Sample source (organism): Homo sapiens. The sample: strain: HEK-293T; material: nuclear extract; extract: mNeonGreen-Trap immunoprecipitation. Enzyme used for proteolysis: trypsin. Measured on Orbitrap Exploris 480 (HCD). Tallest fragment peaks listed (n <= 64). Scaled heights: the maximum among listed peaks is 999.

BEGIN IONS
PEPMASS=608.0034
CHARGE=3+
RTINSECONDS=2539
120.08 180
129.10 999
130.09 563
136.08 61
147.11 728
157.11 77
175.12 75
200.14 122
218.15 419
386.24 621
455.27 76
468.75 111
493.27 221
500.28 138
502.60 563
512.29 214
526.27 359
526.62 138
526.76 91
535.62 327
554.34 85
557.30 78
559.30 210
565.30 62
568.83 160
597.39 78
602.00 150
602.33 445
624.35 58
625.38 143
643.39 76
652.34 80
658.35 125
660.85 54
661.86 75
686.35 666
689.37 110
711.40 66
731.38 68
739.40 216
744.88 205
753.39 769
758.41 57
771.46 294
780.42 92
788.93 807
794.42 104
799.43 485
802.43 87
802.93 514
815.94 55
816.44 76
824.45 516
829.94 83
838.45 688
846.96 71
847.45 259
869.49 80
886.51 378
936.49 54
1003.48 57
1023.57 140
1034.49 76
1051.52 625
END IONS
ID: RTLEGELHDLRGQVAK
Certainty: confident
Next best: none
Mods: none
Chemical formula: C77H132N26O25
Calculated monoisotopic mass: 1820.9857 Da
Mass error: +1.5 ppm
Share of listed intensity explained: 68%
Cleavages seen: 11 of 15
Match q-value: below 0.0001
Observed mass: 1820.988 Da
Ions assigned:
m/z 147.11: y1
m/z 218.15: y2
m/z 386.24: y7++
m/z 886.51: y8
m/z 1023.57: y9
m/z 512.29: y9++
m/z 568.83: y10++
m/z 661.86: y12++
m/z 500.28: b4
m/z 557.30: b5
m/z 686.35: b6
m/z 799.43: b7
m/z 936.49: b8
m/z 468.75: b8++
m/z 1051.52: b9
m/z 660.85: b11++
m/z 689.37: b12++
m/z 753.39: b13++
m/z 802.93: b14++
m/z 838.45: b15++
m/z 129.10: y1-H2O
m/z 130.09: y1-NH3
m/z 200.14: y2-H2O
m/z 869.49: y8-NH3
m/z 624.35: y11-H2O++
m/z 824.45: y15-H2O++
m/z 1034.49: b9-NH3
m/z 652.34: b11-NH3++
m/z 744.88: b13-NH3++
m/z 794.42: b14-NH3++
m/z 829.94: b15-NH3++
m/z 658.35: a6
m/z 602.00: parent-H2O+++
m/z 602.33: parent-NH3+++
m/z 455.27: internal LRGQ